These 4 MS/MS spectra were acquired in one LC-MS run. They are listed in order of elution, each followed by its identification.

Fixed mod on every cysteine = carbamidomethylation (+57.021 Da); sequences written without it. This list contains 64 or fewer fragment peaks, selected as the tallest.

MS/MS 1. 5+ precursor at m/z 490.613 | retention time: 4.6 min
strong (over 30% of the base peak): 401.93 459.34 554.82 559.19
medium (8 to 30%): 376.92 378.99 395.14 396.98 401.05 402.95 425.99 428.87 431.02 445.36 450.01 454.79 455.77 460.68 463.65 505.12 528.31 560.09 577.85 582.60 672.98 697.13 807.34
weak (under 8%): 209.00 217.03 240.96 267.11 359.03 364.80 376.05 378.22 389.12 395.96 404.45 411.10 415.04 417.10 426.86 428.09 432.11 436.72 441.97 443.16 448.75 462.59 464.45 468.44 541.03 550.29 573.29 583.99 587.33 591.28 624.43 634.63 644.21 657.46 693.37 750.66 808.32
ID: NM[+15.9949]GGPYGGGNYGPGGSGGSGGYGGRSR
Conf.: good, 90%
Fragment matches:
y7++ 376.92
y13++ 577.85
b4 376.05
b7 693.37
b9 807.34
b9 M+1 808.32

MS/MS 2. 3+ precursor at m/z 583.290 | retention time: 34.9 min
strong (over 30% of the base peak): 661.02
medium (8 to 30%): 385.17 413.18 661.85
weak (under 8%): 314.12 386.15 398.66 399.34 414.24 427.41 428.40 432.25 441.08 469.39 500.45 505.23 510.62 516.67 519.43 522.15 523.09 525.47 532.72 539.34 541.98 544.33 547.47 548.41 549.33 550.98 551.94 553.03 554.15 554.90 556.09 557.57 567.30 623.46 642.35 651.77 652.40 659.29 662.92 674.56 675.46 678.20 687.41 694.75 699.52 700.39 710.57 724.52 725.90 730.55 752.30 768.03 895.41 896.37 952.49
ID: DGEVGPSGPVGPPGLAGER
Conf.: good, 90%
Fragment matches:
y9++ 427.41
y12++ 554.15
y15++ 674.56

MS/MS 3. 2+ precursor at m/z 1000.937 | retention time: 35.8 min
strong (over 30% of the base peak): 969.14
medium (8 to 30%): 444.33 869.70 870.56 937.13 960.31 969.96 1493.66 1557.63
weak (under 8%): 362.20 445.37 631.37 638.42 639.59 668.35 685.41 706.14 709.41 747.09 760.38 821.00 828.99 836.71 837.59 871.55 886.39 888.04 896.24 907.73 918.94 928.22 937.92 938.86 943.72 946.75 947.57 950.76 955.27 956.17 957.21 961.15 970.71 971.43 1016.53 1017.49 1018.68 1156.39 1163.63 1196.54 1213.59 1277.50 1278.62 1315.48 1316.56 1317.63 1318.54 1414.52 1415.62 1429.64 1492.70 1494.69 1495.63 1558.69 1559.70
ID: M[+15.9949]DVFSQNM[+15.9949]FCAGHPSLK
Conf.: firm, 99%
Fragment matches:
y4 444.33
y6 638.42
y7 709.41
y9 1016.53
y10 1163.63
y13 1492.70
b3 362.20
b13 1557.63
y15++ or y8 869.70
y4 M+1 445.37
y9 M+1 1017.49
b13 M+1 1558.69

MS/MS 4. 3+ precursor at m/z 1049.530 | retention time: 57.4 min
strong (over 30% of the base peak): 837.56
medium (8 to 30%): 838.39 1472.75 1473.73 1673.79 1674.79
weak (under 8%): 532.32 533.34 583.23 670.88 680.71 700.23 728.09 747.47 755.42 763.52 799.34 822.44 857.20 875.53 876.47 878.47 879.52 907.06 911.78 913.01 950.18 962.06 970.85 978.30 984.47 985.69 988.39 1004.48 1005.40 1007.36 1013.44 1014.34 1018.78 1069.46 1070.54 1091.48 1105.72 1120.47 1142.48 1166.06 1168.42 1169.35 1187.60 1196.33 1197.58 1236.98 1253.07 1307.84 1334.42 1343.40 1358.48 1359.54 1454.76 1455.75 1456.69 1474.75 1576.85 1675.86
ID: LHLDYIGPCKYIPPCLDSELTEFPLR
Conf.: firm, 99%
Fragment matches:
y4 532.32
y7 875.53
y8 1004.48
y9 1091.48
y14 1673.79
y14++ 837.56
b6 755.42
b9 1069.46
b10 1197.58
y20-H2O++ 1187.60
b12-H2O 1455.75
y8 M+1 1005.40
b9 M+1 1070.54
y14 M+1 1674.79

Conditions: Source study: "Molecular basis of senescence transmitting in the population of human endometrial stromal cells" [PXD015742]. The origin of the sample is Homo sapiens. Sample conditions: strain: endometrial stromal cells from menstrual blood; material: conditioned medium (secretome); treatment: sublethal H2O2 oxidative stress (senescent); time: 7 days after oxidative stress; medium: serum-free DMEM/F12, 16 h conditioning. Digestion of the proteins employed trypsin. Instrument = LTQ Orbitrap Velos. The fragment scans are low resolution (about ±0.5 m/z).